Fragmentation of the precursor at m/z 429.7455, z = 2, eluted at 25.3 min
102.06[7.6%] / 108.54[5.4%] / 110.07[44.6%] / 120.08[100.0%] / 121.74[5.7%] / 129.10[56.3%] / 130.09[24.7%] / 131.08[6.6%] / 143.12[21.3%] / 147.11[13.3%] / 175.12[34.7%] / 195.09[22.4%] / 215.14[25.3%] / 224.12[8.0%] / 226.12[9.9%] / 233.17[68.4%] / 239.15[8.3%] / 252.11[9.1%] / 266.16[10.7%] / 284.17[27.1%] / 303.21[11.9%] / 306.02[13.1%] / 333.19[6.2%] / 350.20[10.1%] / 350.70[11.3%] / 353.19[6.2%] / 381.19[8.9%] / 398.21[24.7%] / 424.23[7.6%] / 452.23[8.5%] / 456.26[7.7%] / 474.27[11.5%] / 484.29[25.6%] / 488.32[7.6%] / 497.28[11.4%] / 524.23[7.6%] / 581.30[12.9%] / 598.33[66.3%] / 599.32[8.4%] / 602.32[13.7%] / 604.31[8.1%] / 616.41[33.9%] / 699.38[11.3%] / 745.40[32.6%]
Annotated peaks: 147.11 is y1; 284.17 is y2; 398.21 is y3; 497.28 is y4; 598.33 is y5; 745.40 is y6; 129.10 is y1-18; 130.09 is y1-17; 266.16 is y2-18; 381.19 is y3-17; 581.30 is y5-17; 233.17 is a2; 224.12 is internal NH-28; 252.11 is internal NH; 452.23 is internal TVNH; 110.07 is immonium H; 120.08 is immonium F
Best candidate: IFTVNHK
Posterior probability: 90%
Mods: none; Precursor error: +0.6 ppm; Explained intensity: 60%; Bonds covered: 6 of 6; Residues the ladder does not order: none

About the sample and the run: The material is from Homo sapiens. Conditions of this sample: run type: fraction series; material: kidney cortex biopsy, pooled; fraction: gel slice 04. Proteins were cut into peptides with trypsin. Measurements were performed with Q Exactive HF as the instrument.